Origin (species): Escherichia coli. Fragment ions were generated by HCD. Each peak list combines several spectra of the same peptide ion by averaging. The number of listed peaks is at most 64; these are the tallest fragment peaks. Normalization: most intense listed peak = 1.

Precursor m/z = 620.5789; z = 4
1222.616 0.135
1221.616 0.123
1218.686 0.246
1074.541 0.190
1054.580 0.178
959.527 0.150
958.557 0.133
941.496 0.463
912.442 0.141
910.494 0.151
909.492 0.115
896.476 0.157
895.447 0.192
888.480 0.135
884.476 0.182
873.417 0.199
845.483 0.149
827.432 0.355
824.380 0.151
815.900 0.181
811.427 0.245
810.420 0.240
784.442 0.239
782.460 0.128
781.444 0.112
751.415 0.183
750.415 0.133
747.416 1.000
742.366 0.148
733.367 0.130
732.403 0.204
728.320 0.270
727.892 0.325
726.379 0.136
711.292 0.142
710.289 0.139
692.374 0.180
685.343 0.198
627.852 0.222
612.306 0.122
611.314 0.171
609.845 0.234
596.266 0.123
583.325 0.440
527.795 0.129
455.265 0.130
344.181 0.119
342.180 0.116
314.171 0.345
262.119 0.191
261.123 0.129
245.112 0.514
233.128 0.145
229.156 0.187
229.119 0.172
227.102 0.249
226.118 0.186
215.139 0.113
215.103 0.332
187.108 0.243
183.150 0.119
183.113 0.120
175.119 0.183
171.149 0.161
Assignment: QALADDNLALAESLLGHPFAISGR (90%)
Molecular formula: C109H175N31O35; Monoisotopic mass: 2478.2867 Da; Explained intensity: 33%; Order not fixed by the main ion series: Q1-N7, L8-A9, S13-L14, P18-G23
Assigned peaks:
m/z 175.12: y1
m/z 314.17: internal LAE
m/z 527.80: y10^2
m/z 596.27: b6-H2O
m/z 627.85: y12^2
m/z 692.37: y13^2
m/z 711.29: b7-NH3
m/z 727.89: y14^2
m/z 728.32: b7
m/z 747.42: y7
m/z 784.44: y15^2
m/z 824.38: b8-NH3
m/z 884.48: y8
m/z 912.44: b9
m/z 941.50: y9
m/z 1054.58: y10